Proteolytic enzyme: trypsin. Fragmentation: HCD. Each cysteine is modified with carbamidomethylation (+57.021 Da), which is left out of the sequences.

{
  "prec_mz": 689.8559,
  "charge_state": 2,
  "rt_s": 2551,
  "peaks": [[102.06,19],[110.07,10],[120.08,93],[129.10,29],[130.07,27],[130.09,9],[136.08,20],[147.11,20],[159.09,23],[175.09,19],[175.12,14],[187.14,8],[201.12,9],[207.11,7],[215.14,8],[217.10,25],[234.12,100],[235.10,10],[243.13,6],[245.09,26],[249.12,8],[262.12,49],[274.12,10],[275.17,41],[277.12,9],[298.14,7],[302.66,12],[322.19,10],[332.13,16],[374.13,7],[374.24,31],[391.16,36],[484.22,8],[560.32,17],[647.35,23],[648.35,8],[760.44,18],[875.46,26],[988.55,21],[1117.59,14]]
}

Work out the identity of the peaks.
147.11: y(1); 275.17: y(3); 374.24: y(4); 560.32: y(5); 647.35: y(6); 760.44: y(7); 875.46: y(8); 988.55: y(9); 1117.59: y(10); 262.12: b(2); 391.16: b(3); 129.10: y(1)-H2O; 130.09: y(1)-NH3; 201.12: y(2)-NH3; 245.09: b(2)-NH3; 374.13: b(3)-NH3; 234.12: a(2); 215.14: internal EL-CO; 243.13: internal EL; 249.12: internal FE-CO; 274.12: internal SW; 277.12: internal FE; 102.06: imm. E; 120.08: imm. F; 159.09: imm. W

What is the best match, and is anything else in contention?
* NFELDLSWVGAK | secure, 99%

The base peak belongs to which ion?
The identity of the m/z 234.12 peak is a(2): the first 2 residues (NF), charge 1+, minus CO.

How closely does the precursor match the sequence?
The theoretical value, m/z 689.8537, yields a relative error of +3.2 ppm.

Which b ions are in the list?
b2 and b3.

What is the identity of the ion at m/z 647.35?
The ion y(6) accounts for m/z 647.35: the last 6 residues (SWVGAK), charge 1+.